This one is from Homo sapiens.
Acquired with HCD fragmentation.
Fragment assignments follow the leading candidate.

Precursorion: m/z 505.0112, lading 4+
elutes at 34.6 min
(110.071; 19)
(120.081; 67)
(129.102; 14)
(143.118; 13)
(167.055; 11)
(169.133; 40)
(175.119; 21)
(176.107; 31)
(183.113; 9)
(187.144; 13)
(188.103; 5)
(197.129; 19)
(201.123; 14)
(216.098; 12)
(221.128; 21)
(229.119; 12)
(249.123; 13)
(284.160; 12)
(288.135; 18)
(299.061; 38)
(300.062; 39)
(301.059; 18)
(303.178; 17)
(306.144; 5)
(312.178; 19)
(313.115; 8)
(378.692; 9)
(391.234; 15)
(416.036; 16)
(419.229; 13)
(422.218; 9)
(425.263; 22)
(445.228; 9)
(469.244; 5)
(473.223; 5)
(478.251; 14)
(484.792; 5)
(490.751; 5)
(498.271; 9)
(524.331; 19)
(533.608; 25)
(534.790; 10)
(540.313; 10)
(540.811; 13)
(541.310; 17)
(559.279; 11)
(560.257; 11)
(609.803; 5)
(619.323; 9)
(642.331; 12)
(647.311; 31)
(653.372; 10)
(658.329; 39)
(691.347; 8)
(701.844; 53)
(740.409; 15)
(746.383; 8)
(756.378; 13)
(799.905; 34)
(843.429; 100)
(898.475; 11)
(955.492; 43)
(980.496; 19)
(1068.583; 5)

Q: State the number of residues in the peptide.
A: 19 residues.

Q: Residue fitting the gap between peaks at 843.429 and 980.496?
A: For a gap of 137.067, the match is histidine (H), with residue mass 137.059.

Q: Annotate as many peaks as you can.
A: Imm-H (110.071); Imm-F (120.081); int(PV-CO) (169.133); y1 (175.119); int(PV) (197.129); int(GTG) (216.098); a2 (221.128); b2 (249.123); int(PVS) (284.160); b3-H2O (288.135); y2 (303.178); b3 (306.144); a4 (391.234); b4 (419.229); y8++ (422.218); int(PTHH) (473.223); y9++ (490.751); b5-H2O (498.271); y15+++ (533.608); y10++ (559.279); y11++ (609.803); int(PVSPTH) (619.323); y6 (647.311); y12++ (658.329); y13++ (701.844); y7 (746.383); y15++ (799.905); y8 (843.429); y9 (980.496)

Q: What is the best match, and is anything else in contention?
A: FTGIPVSPTHHPVGTGEQR
Probability: 0.99
Probable co-eluting peptide: LDNTLGGTSEVIHR [z=3] - b2 (229.119); y2 (312.178); y3 (425.263); y4 (524.331); y5 (653.372); y6 (740.409); y8 (898.475); y9 (955.492); y10 (1068.583)